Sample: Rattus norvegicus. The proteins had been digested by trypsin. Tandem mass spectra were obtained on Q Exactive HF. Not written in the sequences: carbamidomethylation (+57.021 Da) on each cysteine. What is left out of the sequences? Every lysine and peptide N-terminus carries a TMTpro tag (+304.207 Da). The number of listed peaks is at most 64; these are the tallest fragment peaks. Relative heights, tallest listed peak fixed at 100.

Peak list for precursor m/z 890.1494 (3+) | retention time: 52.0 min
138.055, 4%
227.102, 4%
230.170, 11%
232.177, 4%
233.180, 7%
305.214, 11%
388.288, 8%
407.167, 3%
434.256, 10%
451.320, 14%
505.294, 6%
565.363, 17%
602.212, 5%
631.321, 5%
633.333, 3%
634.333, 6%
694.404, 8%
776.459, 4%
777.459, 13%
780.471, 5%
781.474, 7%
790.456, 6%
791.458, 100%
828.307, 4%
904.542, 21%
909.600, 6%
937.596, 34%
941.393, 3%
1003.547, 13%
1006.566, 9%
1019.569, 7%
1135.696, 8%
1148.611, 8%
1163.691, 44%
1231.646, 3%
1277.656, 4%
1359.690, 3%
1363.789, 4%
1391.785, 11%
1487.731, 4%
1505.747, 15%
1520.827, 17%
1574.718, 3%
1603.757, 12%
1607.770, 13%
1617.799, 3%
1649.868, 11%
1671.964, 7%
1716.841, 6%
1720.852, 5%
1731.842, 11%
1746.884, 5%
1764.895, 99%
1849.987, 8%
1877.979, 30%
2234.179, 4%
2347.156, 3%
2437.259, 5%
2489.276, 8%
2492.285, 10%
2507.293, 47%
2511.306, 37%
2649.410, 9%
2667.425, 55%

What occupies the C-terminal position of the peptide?
K, that is, lysine.

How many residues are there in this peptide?
Length: 15 residues.

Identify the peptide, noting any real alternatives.
1. EAKPEPMEEDLPENK: 0.99

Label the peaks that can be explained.
internal-PE 227.102, tag ion 305.214, b_1 434.256, y_1 451.320, b_2 505.294, y_2 565.363, internal-PMEED 602.212, y_3 694.404, y_4 791.458, y_5 904.542, a_3 909.600, b_3 937.596, y_6 1019.569, a_5 1135.696, y_7 1148.611, b_5 1163.691, y_8 1277.656, a_7 1363.789, b_7 1391.785, y_10-H2O 1487.731, y_10 1505.747, b_8 1520.827, b_9 1649.868, y_12 1731.842, b_10-H2O 1746.884, b_10 1764.895, a_11 1849.987, b_11 1877.979

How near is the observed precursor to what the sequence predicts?
The deviation from the calculated m/z of 890.1488 is +0.6 ppm.

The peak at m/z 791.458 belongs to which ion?
It is y_4 at m/z 791.458: the last 4 residues (PENK), charge 1+.

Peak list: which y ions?
y1, y2, y3, y4, y5, y6, y7, y8, y10 and y12.